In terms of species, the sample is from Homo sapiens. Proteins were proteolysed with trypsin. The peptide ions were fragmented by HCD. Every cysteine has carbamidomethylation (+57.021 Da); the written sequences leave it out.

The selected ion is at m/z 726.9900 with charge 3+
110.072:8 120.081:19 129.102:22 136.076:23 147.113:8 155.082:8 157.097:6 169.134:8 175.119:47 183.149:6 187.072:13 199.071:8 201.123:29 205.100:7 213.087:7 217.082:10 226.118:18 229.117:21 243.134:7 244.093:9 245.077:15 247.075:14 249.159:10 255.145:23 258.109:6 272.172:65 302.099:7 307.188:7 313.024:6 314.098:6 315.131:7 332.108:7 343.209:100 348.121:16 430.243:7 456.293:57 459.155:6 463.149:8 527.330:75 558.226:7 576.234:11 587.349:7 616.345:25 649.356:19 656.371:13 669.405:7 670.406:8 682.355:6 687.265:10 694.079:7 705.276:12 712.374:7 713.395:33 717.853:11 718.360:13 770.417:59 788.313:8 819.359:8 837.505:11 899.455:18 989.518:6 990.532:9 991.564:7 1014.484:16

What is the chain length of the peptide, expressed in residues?
It has 20 residues.

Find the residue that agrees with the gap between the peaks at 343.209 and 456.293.
The gap is 113.084, which matches leucine or isoleucine (L/I), residue mass 113.084.

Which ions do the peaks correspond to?
175.12: y1, 272.17: y2, 343.21: y3, 456.29: y4, 527.33: y5, 656.37: y6, 713.40: y7, 770.42: y8, 899.46: y9, 1014.48: y10, 247.08: b2, 348.12: b3, 463.15: b4, 576.23: b5, 705.28: b6, 255.15: y2-NH3, 558.23: b5-H2O, 687.27: b6-H2O, 788.31: b7-H2O, 187.07: internal-Q[+0.9840]G, 199.07: internal-DT-H2O, 201.12: internal-DL-CO, 217.08: internal-DT, 229.12: internal-DL, 243.13: internal-LE, 244.09: internal-Q[+0.9840]GG, 245.08: internal-DQ[+0.9840], 258.11: internal-GEA, 302.10: internal-DQ[+0.9840]G, 314.10: internal-DTD-H2O, 315.13: internal-GGEA, 332.11: internal-DTD

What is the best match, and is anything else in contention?
MDTDLETMDLDQ[+0.9840]GGEALAPR
Confidence: 0.99
Runners-up: none close

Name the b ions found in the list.
b2, b3, b4, b5 and b6.

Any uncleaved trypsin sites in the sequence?
Missed sites: 0.

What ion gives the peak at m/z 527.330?
The signal at m/z 527.330 is annotated y5: the last 5 residues (ALAPR), charge 1+.

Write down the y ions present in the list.
y1, y2, y3, y4, y5, y6, y7, y8, y9 and y10.